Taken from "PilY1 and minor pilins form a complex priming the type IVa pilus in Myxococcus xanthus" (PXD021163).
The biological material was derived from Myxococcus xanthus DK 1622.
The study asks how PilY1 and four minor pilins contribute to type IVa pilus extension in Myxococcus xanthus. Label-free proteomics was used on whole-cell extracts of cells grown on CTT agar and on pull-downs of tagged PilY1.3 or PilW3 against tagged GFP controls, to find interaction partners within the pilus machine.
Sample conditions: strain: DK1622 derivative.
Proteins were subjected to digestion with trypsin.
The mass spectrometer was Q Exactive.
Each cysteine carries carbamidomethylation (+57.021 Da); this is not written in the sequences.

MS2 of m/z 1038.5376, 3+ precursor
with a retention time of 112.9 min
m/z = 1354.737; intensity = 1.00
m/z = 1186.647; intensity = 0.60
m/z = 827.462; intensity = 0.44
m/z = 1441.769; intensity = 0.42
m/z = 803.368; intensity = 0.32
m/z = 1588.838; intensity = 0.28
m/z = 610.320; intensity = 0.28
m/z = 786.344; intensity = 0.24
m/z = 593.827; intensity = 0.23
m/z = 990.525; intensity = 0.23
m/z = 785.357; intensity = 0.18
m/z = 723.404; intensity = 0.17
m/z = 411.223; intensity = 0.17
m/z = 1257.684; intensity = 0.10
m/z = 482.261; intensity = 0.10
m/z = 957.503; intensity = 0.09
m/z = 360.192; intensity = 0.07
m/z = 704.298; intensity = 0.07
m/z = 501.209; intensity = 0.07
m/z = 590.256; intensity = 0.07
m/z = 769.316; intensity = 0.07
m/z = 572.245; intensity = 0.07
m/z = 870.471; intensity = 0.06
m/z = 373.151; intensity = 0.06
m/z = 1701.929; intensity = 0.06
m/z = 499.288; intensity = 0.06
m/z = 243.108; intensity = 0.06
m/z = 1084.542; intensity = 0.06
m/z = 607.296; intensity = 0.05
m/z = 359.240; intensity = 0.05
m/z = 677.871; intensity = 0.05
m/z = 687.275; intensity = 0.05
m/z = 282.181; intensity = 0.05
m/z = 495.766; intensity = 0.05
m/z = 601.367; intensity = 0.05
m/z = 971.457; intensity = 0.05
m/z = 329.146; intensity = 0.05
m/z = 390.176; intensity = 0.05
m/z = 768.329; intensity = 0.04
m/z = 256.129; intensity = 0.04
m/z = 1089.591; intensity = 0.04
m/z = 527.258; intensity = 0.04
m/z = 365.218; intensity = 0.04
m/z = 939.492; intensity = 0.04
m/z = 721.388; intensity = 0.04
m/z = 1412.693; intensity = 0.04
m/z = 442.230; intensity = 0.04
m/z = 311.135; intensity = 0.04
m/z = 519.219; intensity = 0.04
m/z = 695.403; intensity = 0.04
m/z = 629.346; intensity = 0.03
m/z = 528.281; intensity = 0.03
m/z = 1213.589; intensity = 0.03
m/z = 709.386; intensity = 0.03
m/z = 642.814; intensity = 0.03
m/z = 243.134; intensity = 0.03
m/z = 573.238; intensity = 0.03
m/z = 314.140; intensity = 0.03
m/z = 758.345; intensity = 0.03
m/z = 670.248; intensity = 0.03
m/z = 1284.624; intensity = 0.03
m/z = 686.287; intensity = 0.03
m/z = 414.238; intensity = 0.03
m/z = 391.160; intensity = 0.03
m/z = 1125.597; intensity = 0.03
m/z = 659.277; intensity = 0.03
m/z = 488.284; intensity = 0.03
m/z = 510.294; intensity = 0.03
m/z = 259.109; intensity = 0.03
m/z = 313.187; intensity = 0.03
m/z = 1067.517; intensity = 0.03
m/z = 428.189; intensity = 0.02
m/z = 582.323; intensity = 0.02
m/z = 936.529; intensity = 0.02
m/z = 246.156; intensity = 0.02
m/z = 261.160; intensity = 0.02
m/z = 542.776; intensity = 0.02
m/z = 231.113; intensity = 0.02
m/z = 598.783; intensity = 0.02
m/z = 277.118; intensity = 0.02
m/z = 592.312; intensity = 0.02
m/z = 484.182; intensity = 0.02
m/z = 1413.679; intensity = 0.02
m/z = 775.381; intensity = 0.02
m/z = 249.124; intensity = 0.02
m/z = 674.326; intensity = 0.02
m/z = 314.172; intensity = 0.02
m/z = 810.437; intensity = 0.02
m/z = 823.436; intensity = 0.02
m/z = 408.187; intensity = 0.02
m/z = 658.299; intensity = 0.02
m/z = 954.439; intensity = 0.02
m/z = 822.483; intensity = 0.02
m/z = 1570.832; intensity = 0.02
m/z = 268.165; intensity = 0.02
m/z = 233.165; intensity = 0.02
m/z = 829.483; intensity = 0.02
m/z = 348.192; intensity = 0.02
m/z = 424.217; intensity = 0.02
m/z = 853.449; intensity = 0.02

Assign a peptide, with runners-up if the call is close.
- EFNQANVPALEAQLFSPAPVYPELEIAR (confidence 99%)

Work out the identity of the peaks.
1354.737 = y12, 1186.647 = y10, 827.462 = y7, 1441.769 = y13, 803.368 = b7, 1588.838 = y14, 610.320 = internal PALEAQ, 786.344 = b7-NH3, 593.827 = y10²⁺, 990.525 = y8, 785.357 = b7-H2O, 411.223 = internal PALE, 1257.684 = y11, 482.261 = internal PALEA, 360.192 = internal PVY, 704.298 = b6, 501.209 = b4-H2O, 590.256 = b5, 572.245 = b5-H2O, 373.151 = b3-H2O, 1701.929 = y15, 243.108 = internal NQ, 1084.542 = b10, 359.240 = y3, 677.871 = y12²⁺, 687.275 = b6-NH3, 282.181 = internal PAL, 495.766 = y8²⁺, 601.367 = y5, 971.457 = b9, 329.146 = internal EAQ, 390.176 = internal FNQ, 256.129 = internal SPA, 1089.591 = y9, 365.218 = internal PAPV, 721.388 = y13²⁺, 1412.693 = b13, 442.230 = internal LEAQ, 311.135 = internal EAQ-H2O, 519.219 = b4, 629.346 = y11²⁺, 528.281 = internal PAPVY, 1213.589 = b11, 243.134 = internal LE, 1284.624 = b12, 686.287 = b6-H2O, 414.238 = y7²⁺, 391.160 = b3, 488.284 = y4, 259.109 = b2-H2O, 313.187 = internal AQL, 1067.517 = b10-NH3, 428.189 = internal NQAN, 246.156 = y2, 261.160 = internal LF, 277.118 = b2, 249.124 = a2, 314.172 = internal ALE, 810.437 = y7-NH3, 954.439 = b9-NH3, 1570.832 = y14-H2O, 268.165 = internal VPA, 233.165 = internal LF-CO, 348.192 = internal LFS

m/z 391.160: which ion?
The ion at m/z 391.160 is b3, corresponding to the first 3 residues (EFN), charge 1+.